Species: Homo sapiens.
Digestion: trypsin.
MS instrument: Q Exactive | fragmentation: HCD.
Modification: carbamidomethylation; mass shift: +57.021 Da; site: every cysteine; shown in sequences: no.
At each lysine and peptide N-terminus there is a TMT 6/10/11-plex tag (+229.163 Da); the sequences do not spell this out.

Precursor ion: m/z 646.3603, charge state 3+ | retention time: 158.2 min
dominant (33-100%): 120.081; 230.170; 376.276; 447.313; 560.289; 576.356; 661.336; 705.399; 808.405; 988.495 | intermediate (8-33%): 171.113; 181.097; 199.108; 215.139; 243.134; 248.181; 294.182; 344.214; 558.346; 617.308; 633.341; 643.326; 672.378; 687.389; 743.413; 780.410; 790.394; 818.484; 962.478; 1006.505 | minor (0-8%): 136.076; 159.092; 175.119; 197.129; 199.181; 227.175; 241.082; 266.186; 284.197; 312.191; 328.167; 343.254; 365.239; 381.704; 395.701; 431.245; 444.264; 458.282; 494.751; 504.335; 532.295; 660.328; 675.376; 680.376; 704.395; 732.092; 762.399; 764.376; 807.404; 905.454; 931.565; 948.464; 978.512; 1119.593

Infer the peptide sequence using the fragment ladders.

The 3+ precursor ion, m/z 646.3603, has neutral mass 1936.059 Da.

We read the y series from the C-terminus, starting from water plus a proton (19.018):
y1 376.276: +357.258 = K(+229.16)
y2 447.313: +71.037 = A
y3 576.356: +129.043 = E
y4 705.399: +129.043 = E
y5 818.484: +113.085 = L/I
y6 931.565: +113.081 = L/I
MH+ minus the last y ion: 1005.50 = an unread stretch

b fragments, read from the N-terminus, starting with one proton (1.007):
b1 344.214: +343.207 = N with the terminal +229.16
b2 431.245: +87.031 = S
b3 560.289: +129.044 = E
b4 661.336: +101.047 = T
b5 808.405: +147.069 = F
b6 905.454: +97.049 = P
b7 1006.505: +101.051 = T
b8 1119.593: +113.088 = L/I

The sequence assigned to this spectrum is NSETFPTILEEAK, and its computed mass is 1936.056 Da. The masses do not tell L from I, so that choice is not read from the ladders.

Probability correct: 0.99
Marked peaks:
imm F 120.081
int(PT-CO) 171.113
int(PT-H2O) 181.097
int(TI-H2O) 197.129
int(PT) 199.108
int(IL-CO) 199.181
int(TI) 215.139
int(IL) 227.175
whole tag 230.170
int(LE) 243.134
int(PTI-H2O) 294.182
int(PTI) 312.191
b1 344.214
y1 376.276
b2 431.245
y2 447.313
a3 532.295
y3-H2O 558.346
b3 560.289
y3 576.356
a4 633.341
b4-H2O 643.326
b4 661.336
y4-H2O 687.389
y4 705.399
a5 780.410
b5-H2O 790.394
b5 808.405
y5 818.484
b6 905.454
y6 931.565
a7 978.512
b7-H2O 988.495
b7 1006.505
b8 1119.593